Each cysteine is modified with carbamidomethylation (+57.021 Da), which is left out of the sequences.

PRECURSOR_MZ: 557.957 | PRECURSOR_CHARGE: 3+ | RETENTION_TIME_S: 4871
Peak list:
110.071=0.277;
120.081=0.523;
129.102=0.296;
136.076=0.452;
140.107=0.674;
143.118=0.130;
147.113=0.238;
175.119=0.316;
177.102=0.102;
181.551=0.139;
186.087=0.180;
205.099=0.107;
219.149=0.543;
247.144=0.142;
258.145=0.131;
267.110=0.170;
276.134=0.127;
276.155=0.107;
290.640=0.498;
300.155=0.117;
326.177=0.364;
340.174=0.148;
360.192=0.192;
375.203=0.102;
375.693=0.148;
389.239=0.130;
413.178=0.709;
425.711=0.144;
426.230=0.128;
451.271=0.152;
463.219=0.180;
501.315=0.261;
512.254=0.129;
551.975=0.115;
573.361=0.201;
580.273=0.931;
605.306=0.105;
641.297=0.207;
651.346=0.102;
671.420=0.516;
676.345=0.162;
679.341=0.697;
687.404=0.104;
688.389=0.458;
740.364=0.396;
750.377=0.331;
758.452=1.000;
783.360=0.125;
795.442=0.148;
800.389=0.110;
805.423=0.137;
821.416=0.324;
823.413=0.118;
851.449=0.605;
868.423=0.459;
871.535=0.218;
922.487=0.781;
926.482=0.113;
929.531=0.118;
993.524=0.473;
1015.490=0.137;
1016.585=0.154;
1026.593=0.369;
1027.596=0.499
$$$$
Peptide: HEEK[Propionyl]VAAYDK[Propionyl]LEK
Conf.: good, 90%
Other contenders: nothing close
PTMs: propionylation on K4 and propionylation on K10
Chemical formula: C75H118N18O25
Monoisotopic mass: 1670.8516 Da
Share of listed intensity explained: 43%
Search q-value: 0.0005
Protein: Myosin-9 (MYH9, P35579)
Protein's organism: Homo sapiens
Explained peaks:
y1+ 147.113
y2+ 276.155
y3+ 389.239
y4+ 573.361
y5+ 688.389
y6+ 851.449
y6++ 426.230
y7+ 922.487
y8+ 993.524
b2+ 267.110
b4+ 580.273
b4++ 290.640
b5+ 679.341
b5++ 340.174
b6+ 750.377
b6++ 375.693
b7+ 821.416
y1-H2O+ 129.102
y2-H2O+ 258.145
a5+ 651.346
int YDK[Propionyl] 463.219
imm(H) 110.071
imm(Y) 136.076

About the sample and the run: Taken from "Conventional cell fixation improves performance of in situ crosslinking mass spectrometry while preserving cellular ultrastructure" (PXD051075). The study covers Escherichia coli and Homo sapiens. Live, formaldehyde-fixed or fixed+permeabilized A549 cells labeled with 1 mM NHS ester for 30 min, Tris-quenched, formaldehyde reversed by boiling, SP3 cleanup, trypsin digest, C18 ZipTip; nanoLC C18 50 cm, Orbitrap Eclipse DDA stepped HCD. Sample conditions: strain: A549; material: cells; treatment: 4% formaldehyde fixation; dose: 1 mM labeling reagent; time: 30 min labeling; medium: Ham's F-12K with 10% FBS. Digestion enzyme: trypsin. MS instrument: Orbitrap Eclipse | fragmentation: HCD.